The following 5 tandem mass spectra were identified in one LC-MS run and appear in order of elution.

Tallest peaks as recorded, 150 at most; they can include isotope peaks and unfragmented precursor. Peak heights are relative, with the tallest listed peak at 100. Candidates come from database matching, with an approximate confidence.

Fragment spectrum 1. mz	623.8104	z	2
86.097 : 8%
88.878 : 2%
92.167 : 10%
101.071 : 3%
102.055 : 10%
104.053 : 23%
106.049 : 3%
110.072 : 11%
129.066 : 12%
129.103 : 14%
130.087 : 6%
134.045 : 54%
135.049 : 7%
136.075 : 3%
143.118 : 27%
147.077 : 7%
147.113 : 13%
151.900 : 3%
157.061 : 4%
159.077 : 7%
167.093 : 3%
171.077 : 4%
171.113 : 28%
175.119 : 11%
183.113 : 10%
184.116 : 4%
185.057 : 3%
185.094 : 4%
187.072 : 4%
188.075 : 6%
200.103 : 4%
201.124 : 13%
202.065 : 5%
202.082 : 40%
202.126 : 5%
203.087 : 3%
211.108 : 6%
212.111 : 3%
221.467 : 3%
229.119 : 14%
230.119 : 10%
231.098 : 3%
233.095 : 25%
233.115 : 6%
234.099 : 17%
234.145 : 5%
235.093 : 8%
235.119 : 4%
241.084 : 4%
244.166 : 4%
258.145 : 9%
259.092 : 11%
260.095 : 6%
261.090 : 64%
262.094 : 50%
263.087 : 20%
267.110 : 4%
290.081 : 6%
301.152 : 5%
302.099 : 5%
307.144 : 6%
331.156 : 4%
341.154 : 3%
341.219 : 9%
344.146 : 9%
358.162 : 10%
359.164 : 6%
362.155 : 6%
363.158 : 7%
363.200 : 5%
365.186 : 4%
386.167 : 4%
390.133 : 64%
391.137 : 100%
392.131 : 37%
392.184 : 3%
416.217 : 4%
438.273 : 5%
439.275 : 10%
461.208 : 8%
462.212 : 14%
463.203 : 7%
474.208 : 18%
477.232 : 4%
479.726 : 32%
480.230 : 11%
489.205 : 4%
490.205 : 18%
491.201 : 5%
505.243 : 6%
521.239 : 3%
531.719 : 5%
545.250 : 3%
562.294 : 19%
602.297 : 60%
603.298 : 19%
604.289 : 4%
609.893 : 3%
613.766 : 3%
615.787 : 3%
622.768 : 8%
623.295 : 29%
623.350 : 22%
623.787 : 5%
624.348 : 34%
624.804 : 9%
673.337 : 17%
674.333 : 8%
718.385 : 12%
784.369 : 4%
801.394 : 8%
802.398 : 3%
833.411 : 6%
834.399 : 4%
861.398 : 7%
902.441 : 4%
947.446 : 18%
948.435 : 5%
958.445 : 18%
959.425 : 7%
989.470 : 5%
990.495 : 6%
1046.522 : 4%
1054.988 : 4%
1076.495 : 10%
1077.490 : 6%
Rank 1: VASSTQAPPTC[Carbamidomethyl]K, almost certain
Calculated mass: 1245.6023 Da; Intensity explained: 17%; Backbone bonds with an ion: 9 of 11; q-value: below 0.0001; Stretches of unproven order: V1-A2, P9-T10
Fragment annotation: {"101.071": "immonium Q", "129.103": "y1-H2O", "130.087": "y1-NH3", "143.118": "a2", "147.113": "y1", "171.113": "b2", "258.145": "b3", "307.144": "y2", "505.243": "y4", "602.297": "y5", "603.298": "y5 iso1", "673.337": "y6", "784.369": "y7-NH3", "801.394": "y7", "802.398": "y7 iso1", "902.441": "y8", "989.470": "y9", "1076.495": "y10", "1077.490": "y10 iso1"}
Probable second peptide in the scan: SNVNDGVAQSTR, 2+, precursor 624.30. Ions: y1 175.119, b2 202.082, b3 301.152, y3 363.200, y5 562.294, y7 718.385, y8 833.411, y10 1046.522

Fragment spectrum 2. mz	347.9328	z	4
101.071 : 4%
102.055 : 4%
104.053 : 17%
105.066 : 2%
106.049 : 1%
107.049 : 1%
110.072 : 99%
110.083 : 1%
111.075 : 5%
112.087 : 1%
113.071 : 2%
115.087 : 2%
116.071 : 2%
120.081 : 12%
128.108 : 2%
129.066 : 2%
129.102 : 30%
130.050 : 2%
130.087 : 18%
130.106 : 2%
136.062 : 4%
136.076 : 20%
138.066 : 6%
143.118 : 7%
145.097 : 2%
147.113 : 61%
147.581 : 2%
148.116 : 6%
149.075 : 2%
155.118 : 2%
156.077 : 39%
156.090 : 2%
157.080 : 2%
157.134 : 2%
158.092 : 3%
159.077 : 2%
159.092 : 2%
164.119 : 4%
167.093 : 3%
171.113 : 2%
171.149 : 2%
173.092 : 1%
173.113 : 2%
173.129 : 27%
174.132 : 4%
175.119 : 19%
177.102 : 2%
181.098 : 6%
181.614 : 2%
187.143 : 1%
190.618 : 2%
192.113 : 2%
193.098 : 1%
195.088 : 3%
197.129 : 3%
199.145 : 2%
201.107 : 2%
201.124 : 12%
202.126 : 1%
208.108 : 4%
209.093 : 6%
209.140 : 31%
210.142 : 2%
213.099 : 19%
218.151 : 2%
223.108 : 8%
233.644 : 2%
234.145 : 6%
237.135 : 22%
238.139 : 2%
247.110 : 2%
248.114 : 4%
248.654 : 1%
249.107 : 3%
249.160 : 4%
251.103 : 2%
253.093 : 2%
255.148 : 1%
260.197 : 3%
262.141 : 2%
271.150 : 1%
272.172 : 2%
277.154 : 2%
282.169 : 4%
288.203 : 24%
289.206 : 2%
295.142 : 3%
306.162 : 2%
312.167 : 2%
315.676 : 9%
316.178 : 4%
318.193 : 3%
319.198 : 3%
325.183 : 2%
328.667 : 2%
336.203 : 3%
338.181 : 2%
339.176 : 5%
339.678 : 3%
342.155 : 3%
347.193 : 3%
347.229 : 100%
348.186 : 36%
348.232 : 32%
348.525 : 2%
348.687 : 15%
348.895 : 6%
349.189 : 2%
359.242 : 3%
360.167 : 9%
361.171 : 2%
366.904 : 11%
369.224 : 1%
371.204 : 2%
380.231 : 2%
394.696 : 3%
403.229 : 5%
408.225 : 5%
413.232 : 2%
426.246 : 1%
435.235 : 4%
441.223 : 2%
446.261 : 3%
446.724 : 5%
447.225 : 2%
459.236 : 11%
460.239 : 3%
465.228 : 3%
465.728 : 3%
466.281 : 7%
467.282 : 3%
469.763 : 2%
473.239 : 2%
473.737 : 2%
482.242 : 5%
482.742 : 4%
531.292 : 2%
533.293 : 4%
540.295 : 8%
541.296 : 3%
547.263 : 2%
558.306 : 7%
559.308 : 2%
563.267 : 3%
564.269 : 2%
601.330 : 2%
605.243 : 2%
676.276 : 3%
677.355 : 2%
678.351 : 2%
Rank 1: QPSIASQHHDIR, almost certain
Calculated mass: 1387.6957 Da; Intensity explained: 22%; Backbone bonds with an ion: 7 of 11; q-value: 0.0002; Stretches of unproven order: Q1-I4, S6-Q7
Fragment annotation: {"101.071": "a1", "110.072": "immonium H", "111.075": "immonium H iso1", "112.087": "immonium R-NH3", "158.092": "y1-NH3", "175.119": "y1", "208.108": "b2-H2O", "209.093": "b2-NH3", "288.203": "y2", "289.206": "y2 iso1", "295.142": "b3-H2O", "339.176": "y5^2", "339.678": "y5^2 iso1", "394.696": "y6-NH3^2", "403.229": "y3", "408.225": "b4-H2O", "446.724": "y7^2", "447.225": "y7^2 iso1", "473.239": "y8-H2O^2", "473.737": "y8-H2O^2 iso1", "482.242": "y8^2", "482.742": "y8^2 iso1", "540.295": "y4", "541.296": "y4 iso1", "677.355": "y5"}

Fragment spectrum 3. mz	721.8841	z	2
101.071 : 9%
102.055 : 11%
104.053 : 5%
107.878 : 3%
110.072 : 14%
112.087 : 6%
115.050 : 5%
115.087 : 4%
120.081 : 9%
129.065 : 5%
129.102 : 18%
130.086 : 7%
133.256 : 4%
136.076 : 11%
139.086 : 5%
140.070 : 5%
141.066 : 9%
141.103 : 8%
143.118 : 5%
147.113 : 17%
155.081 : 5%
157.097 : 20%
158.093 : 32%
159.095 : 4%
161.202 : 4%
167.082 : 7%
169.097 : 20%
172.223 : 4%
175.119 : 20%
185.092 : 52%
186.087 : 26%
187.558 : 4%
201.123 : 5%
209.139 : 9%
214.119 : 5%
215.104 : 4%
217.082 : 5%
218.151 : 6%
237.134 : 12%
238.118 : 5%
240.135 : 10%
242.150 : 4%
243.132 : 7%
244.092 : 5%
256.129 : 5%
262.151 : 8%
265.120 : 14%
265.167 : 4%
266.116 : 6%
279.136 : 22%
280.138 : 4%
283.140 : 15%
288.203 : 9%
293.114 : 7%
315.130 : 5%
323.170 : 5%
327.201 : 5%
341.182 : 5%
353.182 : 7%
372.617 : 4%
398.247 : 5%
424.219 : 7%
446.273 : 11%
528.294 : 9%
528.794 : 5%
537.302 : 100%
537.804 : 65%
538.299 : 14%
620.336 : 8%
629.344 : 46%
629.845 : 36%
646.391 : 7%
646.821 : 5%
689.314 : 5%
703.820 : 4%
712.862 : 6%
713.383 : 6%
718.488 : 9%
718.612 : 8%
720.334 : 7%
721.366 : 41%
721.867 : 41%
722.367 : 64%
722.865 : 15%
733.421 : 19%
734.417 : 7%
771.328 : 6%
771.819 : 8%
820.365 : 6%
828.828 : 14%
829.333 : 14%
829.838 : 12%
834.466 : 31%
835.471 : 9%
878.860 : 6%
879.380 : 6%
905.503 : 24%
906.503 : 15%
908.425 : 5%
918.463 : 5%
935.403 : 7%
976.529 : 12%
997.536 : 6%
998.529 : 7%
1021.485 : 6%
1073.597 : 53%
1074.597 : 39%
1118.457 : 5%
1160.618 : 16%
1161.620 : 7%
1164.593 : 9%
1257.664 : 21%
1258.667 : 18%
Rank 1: NAPSPAATSSLAISR, almost certain
Calculated mass: 1441.7525 Da; Intensity explained: 56%; Backbone bonds with an ion: 11 of 14; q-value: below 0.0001; Stretches of unproven order: N1-A2, S10-L11, A12-I13
Fragment annotation: {"112.087": "immonium R-NH3", "141.103": "internal AP-CO", "157.097": "internal PS-CO", "158.093": "a2", "159.095": "a2 iso1", "167.082": "internal PS-H2O", "169.097": "internal AP", "175.119": "y1", "185.092": "internal PS", "186.087": "b2", "201.123": "internal SL", "238.118": "internal APS-H2O", "240.135": "internal PAA", "256.129": "internal APS", "262.151": "y2", "266.116": "b3-NH3", "283.140": "b3", "341.182": "internal PAAT", "353.182": "internal APSP", "424.219": "internal PSPAA", "446.273": "y4", "528.294": "y11-H2O^2", "528.794": "y11-H2O^2 iso1", "537.302": "y11^2", "537.804": "y11^2 iso1", "620.336": "y13-H2O^2", "629.344": "y13^2", "629.845": "y13^2 iso1", "646.391": "y6", "733.421": "y7", "834.466": "y8", "835.471": "y8 iso1", "905.503": "y9", "906.503": "y9 iso1", "976.529": "y10", "1073.597": "y11", "1074.597": "y11 iso1", "1160.618": "y12", "1161.620": "y12 iso1", "1164.593": "b13-NH3", "1257.664": "y13", "1258.667": "y13 iso1"}

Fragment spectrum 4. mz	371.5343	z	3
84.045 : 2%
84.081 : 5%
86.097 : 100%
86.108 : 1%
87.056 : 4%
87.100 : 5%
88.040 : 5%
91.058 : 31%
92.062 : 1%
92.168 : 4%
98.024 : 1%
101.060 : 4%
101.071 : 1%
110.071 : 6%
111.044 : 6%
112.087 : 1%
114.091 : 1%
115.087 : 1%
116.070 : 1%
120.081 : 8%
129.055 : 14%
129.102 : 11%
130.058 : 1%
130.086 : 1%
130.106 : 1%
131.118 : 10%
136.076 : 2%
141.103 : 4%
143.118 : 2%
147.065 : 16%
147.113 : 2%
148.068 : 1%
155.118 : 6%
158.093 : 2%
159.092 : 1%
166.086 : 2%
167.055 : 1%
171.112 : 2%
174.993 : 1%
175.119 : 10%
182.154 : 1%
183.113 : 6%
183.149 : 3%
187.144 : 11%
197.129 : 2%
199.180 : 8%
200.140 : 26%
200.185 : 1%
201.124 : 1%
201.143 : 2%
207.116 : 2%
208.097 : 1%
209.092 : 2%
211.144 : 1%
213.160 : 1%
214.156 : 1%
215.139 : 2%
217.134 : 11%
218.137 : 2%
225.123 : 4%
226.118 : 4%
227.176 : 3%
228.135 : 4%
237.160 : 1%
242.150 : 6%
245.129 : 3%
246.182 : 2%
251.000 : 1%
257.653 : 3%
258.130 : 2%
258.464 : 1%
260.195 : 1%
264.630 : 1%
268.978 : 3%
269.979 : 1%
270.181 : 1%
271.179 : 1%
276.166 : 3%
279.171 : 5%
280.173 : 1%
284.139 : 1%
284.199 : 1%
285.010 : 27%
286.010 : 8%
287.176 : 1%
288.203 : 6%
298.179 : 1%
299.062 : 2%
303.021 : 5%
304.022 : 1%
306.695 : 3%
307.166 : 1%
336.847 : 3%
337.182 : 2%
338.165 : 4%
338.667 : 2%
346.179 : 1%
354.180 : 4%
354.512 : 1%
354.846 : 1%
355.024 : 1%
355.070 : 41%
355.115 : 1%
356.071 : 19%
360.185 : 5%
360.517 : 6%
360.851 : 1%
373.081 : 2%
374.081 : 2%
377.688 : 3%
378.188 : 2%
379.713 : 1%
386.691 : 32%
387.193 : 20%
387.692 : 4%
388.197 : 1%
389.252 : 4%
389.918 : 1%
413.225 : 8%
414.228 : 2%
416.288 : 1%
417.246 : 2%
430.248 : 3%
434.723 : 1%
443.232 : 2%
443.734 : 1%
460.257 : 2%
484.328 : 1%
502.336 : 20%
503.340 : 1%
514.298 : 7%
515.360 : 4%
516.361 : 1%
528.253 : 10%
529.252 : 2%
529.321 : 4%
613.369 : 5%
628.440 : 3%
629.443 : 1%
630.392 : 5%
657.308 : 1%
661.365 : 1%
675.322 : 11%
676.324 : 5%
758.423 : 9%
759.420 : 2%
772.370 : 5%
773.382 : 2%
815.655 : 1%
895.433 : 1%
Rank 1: NILPFDHTR, almost certain
Calculated mass: 1111.5774 Da; Intensity explained: 39%; Backbone bonds with an ion: 7 of 8; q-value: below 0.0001; Stretches of unproven order: N1-I2
Fragment annotation: {"86.097": "immonium L/I", "87.056": "a1", "87.100": "immonium L/I iso1", "88.040": "immonium D", "110.071": "immonium H", "112.087": "immonium R-NH3", "120.081": "immonium F", "158.093": "y1-NH3", "175.119": "y1", "200.140": "a2", "201.143": "a2 iso1", "207.116": "y3^2", "228.135": "b2", "258.130": "y6^3", "258.464": "y6^3 iso1", "264.630": "y4^2", "276.166": "y2", "338.165": "y5^2", "338.667": "y5^2 iso1", "377.688": "y6-H2O^2", "378.188": "y6-H2O^2 iso1", "386.691": "y6^2", "387.193": "y6^2 iso1", "387.692": "y6^2 iso2", "388.197": "y6^2 iso3", "413.225": "y3", "414.228": "y3 iso1", "434.723": "y7-NH3^2", "443.232": "y7^2", "443.734": "y7^2 iso1", "528.253": "y4", "529.252": "y4 iso1", "657.308": "y5-H2O", "675.322": "y5", "676.324": "y5 iso1", "772.370": "y6"}
Probable second peptide in the scan: LDKPFPELR, 3+, precursor 372.21. Ions: y2 288.203, y3 417.246, y4 514.298, y5 661.365, y6 758.423

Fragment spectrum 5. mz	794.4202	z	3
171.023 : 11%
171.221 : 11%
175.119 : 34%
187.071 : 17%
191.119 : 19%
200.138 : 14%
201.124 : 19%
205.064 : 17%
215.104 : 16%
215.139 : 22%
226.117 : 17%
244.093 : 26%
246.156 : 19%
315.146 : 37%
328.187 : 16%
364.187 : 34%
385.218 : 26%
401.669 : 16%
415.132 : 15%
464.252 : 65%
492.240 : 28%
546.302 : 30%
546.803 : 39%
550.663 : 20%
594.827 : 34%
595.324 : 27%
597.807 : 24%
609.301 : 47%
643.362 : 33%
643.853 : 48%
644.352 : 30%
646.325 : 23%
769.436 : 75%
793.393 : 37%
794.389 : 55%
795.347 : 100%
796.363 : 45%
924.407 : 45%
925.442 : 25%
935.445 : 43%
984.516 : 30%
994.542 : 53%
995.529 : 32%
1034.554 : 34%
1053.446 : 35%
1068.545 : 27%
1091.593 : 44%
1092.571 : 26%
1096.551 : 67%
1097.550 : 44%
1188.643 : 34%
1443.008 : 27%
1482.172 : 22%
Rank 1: AGWVDNSRPLPPPPQPLGAQQR, highly likely
Calculated mass: 2380.2400 Da; Intensity explained: 37%; Backbone bonds with an ion: 9 of 21; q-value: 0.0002; Stretches of unproven order: A1-W3, D5-P9, P14-Q15, P16-Q21
Fragment annotation: {"175.119": "y1", "315.146": "b3", "385.218": "y7^2", "492.240": "b9^2", "546.302": "y10^2", "546.803": "y10^2 iso1", "594.827": "y11^2", "595.324": "y11^2 iso1", "643.362": "y12^2", "769.436": "y7", "984.516": "y18^2", "994.542": "y9", "1091.593": "y10", "1096.551": "b10", "1097.550": "b10 iso1", "1188.643": "y11"}

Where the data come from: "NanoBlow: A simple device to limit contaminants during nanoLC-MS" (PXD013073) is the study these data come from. The sample under study is from Mus musculus. The protease used was trypsin. Mass spectrometer: Q Exactive. Fragmentation method: HCD.